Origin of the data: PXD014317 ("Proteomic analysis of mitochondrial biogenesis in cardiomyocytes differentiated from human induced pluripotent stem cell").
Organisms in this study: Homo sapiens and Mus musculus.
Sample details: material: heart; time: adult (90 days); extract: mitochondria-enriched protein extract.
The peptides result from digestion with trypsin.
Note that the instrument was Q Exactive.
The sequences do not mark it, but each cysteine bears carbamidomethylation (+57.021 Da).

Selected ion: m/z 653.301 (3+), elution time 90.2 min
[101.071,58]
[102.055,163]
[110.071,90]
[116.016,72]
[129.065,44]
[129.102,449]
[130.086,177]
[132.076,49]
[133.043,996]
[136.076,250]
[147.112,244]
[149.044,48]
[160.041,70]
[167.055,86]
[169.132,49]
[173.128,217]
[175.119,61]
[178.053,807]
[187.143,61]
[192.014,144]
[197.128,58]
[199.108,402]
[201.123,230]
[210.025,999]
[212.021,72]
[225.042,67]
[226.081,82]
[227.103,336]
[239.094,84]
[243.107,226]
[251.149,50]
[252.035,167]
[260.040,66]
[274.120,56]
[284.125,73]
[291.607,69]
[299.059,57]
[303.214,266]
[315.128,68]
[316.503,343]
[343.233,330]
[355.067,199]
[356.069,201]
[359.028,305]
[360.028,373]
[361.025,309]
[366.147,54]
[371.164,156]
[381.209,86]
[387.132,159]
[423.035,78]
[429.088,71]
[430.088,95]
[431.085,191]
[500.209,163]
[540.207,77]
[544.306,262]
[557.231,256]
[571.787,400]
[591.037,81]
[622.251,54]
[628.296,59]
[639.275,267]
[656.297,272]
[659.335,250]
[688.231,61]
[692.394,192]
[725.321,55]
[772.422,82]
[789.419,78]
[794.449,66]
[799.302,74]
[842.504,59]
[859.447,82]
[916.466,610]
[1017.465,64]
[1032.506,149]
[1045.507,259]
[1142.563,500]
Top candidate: NQQEGVCPEGSIDNSPVK, 99%
Source protein: Serotransferrin (Tf, Q921I1)
Species: Mus musculus
Residues whose order the peaks leave open: N1-Q2, N14-S15, P16-V17
Fragment assignments: 147.112 is y1; 343.233 is y3; 544.306 is y5; 659.335 is y6; 772.422 is y7; 859.447 is y8; 916.466 is y9; 1045.507 is y10; 1142.563 is y11; 571.787 is y11^2; 243.107 is b2; 371.164 is b3; 500.209 is b4; 557.231 is b5; 656.297 is b6; 129.102 is y1-H2O; 130.086 is y1-NH3; 226.081 is b2-NH3; 540.207 is b5-NH3; 639.275 is b6-NH3; 799.302 is b7-NH3; 284.125 is int. PEG; 315.128 is int. QEG; 387.132 is int. CPE; 101.071 is immonium Q; 102.055 is immonium E; 133.043 is immonium C(cam)